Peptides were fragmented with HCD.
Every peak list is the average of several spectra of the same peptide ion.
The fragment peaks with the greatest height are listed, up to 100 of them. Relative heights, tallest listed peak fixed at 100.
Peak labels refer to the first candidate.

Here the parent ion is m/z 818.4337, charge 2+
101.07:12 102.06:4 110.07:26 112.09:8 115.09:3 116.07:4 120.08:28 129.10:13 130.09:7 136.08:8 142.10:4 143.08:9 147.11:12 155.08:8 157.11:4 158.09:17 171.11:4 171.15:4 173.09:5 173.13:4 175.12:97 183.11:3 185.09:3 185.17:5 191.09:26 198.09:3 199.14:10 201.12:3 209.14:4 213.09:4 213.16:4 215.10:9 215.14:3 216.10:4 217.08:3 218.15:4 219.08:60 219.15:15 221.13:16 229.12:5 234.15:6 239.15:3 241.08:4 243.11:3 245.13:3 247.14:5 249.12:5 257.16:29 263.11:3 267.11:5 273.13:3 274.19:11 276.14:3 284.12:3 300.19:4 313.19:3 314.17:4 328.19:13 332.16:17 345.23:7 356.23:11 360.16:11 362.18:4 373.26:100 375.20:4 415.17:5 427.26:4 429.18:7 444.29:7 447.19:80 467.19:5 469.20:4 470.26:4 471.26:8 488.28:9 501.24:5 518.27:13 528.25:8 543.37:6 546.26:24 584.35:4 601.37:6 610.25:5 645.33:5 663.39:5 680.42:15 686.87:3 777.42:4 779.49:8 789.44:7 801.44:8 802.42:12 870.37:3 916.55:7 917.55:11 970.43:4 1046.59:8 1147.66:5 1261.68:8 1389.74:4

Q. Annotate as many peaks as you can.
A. 101.07 is imm(Q), 102.06 is imm(E), 110.07 is imm(H), 112.09 is imm(R-NH3), 120.08 is imm(F), 157.11 is y1-H2O, 158.09 is y1-NH3, 175.12 is y1, 219.15 is a2, 247.14 is b2, 345.23 is y3, 375.20 is b3, 444.29 is y4, 543.37 is y5, 663.39 is y6-NH3, 680.42 is y6, 779.49 is y7, 916.55 is y8, 1261.68 is y11, 1389.74 is y12

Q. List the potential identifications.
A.
1. VFQN[Deamidated]TEHVHVVGLR (95%)

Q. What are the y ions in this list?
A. y1, y3, y4, y5, y6, y7, y8, y11 and y12.

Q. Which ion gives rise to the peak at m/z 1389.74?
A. mz=1389.74; ion=y12; description=the last 12 residues (QNTEHVHVVGLR), charge 1+